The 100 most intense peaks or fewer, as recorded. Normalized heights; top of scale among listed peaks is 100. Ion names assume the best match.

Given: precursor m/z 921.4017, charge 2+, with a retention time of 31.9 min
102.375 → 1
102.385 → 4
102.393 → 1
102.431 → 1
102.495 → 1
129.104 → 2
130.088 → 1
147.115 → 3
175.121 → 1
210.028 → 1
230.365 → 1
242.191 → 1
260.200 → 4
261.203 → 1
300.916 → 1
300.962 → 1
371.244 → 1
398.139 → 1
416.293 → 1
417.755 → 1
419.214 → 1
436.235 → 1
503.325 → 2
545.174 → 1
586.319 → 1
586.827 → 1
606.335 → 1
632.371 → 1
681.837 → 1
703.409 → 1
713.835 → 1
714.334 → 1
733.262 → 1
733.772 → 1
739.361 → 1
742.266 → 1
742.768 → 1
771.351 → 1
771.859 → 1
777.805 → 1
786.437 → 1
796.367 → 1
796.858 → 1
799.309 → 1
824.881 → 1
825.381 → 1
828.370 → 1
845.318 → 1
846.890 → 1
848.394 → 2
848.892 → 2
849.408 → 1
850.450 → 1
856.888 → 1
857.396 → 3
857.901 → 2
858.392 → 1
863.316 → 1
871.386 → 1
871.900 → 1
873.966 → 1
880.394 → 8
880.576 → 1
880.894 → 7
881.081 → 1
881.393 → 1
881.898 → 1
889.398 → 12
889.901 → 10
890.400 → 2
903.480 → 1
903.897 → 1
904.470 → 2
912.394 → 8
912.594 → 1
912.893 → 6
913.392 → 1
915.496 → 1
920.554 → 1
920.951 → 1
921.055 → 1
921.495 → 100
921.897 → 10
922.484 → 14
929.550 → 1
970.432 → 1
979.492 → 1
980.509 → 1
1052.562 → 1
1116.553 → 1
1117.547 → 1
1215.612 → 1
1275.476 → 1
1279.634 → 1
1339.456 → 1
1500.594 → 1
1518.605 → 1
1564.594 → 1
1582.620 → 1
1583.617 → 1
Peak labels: y1 +K (147.115), y2 +L (260.200), y4 +GV (416.293), y5 +S (503.325), y6 +E (632.371), y7 +A (703.409), y8 +M(ox) (850.450), y9 +E (979.492), y10 +H (1116.553), y11 +Y (1279.634), y12 2+ +M(ox) (713.835), y13 2+ +D (771.351), y14 2+ +N (828.370), y15 2+ +G (856.888), b7 (863.316), b11 (1339.456), b13 2+ +SG (742.266), b14 +V (1582.620), y1-H2O (129.104), y1-NH3 (130.088), y2-H2O (242.191), y9-CH4SO (915.496), y11-CH4SO (1215.612), y12-CH4SO 2+ (681.837), y14-CH4SO 2+ (796.367), y15-CH4SO 2+ (824.881), b4-H2O (398.139), b5-H2O (545.174), b7-CH4SO (799.309), b11-CH4SO (1275.476), b13-H2O 2+ (733.262), b14-CH4SO (1518.605), b14-H2O (1564.594), p-CH4SO 2+ (889.398), p-H2O 2+ (912.394), y2 M+1 (261.203), y12 2+ M+1 (714.334), b13 2+ M+1 (742.768), y13 2+ M+1 (771.859), y15-CH4SO 2+ M+1 (825.381), p-CH4SO 2+ M+1 (889.901), p-CH4SO 2+ M+2 (890.400), p-H2O 2+ M+1 (912.893), p-H2O 2+ M+2 (913.392), y10 M+1 (1117.547), b14 M+1 (1583.617)
Plausible peptides:
1. EGNDM(ox)YHEM(ox)AESGVLK - 99%
Modifications: oxidation on M5 and oxidation on M9
Elemental formula: C75H116N20O30S2
Calculated monoisotopic mass: 1840.7608 Da
Backbone bonds with an ion: 15 of 15
Neutral mass: 1840.789 Da

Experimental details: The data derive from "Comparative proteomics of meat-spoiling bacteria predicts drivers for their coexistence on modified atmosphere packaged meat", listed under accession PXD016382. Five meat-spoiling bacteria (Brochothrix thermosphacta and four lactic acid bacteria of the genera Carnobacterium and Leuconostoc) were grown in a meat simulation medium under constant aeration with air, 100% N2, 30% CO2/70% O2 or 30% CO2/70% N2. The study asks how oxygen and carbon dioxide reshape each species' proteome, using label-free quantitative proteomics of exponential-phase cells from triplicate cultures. Digestion protease: trypsin. Instrument: Q Exactive HF-X, HCD.